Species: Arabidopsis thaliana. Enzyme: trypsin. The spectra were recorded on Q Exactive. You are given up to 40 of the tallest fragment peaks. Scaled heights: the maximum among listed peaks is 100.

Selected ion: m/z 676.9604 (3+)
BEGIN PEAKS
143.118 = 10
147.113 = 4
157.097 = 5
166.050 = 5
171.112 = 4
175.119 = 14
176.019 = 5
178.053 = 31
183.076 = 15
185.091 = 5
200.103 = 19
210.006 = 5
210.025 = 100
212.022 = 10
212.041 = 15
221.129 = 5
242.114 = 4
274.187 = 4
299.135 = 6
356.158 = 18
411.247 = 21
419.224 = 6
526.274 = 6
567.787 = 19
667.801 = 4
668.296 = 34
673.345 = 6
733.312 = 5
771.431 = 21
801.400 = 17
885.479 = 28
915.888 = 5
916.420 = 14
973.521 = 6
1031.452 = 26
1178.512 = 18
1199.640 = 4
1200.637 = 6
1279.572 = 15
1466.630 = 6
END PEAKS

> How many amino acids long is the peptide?
19 residues.

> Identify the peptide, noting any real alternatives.
AQGGSYGETFDDGAFDHVR (prob. 0.99)

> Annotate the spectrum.
175.119 y1, 183.076 b2-NH3, 200.103 b2, 274.187 y2, 411.247 y3, 526.274 y4, 673.345 y5, 733.312 y13²⁺, 801.400 y7, 916.420 y8, 1031.452 y9, 1178.512 y10, 1279.572 y11

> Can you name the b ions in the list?
b2.